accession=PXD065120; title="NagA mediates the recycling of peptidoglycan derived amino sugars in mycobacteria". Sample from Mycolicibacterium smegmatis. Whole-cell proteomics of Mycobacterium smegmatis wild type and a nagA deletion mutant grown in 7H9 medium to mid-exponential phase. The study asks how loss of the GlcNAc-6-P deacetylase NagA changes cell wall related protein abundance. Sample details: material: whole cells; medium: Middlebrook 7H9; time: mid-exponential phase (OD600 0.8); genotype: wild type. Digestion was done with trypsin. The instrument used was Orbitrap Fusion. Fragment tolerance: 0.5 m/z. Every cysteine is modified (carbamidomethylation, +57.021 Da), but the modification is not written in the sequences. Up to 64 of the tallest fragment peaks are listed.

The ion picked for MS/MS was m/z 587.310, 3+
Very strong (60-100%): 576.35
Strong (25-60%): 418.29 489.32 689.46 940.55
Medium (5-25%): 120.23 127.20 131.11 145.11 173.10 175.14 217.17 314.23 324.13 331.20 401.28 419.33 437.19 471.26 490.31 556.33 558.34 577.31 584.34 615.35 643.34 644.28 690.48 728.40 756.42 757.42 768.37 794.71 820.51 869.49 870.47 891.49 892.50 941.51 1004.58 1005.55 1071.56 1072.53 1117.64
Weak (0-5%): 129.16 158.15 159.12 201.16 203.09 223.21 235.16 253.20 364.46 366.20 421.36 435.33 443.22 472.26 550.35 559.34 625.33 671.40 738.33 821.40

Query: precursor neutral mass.
Neutral mass: 1758.908 Da; formula: (m/z − 1.00728) × 3.

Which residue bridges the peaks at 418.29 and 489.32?
Gap: 71.03 | Match: alanine (A) | Residue mass: 71.04

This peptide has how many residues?
17 amino acid residues.

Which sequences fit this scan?
ATFADHIIAMLSASGVR, probability 99%

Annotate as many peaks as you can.
175.14 [y(1)] | 331.20 [y(3)] | 418.29 [y(4)] | 489.32 [y(5)] | 576.35 [y(6)] | 689.46 [y(7)] | 820.51 [y(8)] | 891.49 [y(9)] | 1004.58 [y(10)] | 1117.64 [y(11)] | 173.10 [b(2)] | 643.34 [b(6)] | 756.42 [b(7)] | 869.49 [b(8)] | 435.33 [b(8)++] | 940.55 [b(9)] | 1071.56 [b(10)] | 158.15 [y(1)-NH3] | 314.23 [y(3)-NH3] | 401.28 [y(4)-NH3] | 558.34 [y(6)-H2O] | 671.40 [y(7)-H2O] | 625.33 [b(6)-H2O] | 738.33 [b(7)-H2O] | 145.11 [a(2)] | 615.35 [a(6)] | 728.40 [a(7)] | 120.23 [F immonium] | 419.33 [y(4) iso1] | 490.31 [y(5) iso1] | 577.31 [y(6) iso1] | 644.28 [b(6) iso1] | 690.48 [y(7) iso1] | 757.42 [b(7) iso1] | 821.40 [y(8) iso1] | 870.47 [b(8) iso1] | 892.50 [y(9) iso1] | 941.51 [b(9) iso1] | 1005.55 [y(10) iso1] | 1072.53 [b(10) iso1]

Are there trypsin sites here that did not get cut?
No missed sites.

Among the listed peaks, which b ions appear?
b2, b6, b7, b8, b9 and b10.

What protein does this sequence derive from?
Pyruvate dehydrogenase [ubiquinone] (poxB, A0QUP4), residues 2 to 18.

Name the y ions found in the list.
y1, y3, y4, y5, y6, y7, y8, y9, y10 and y11.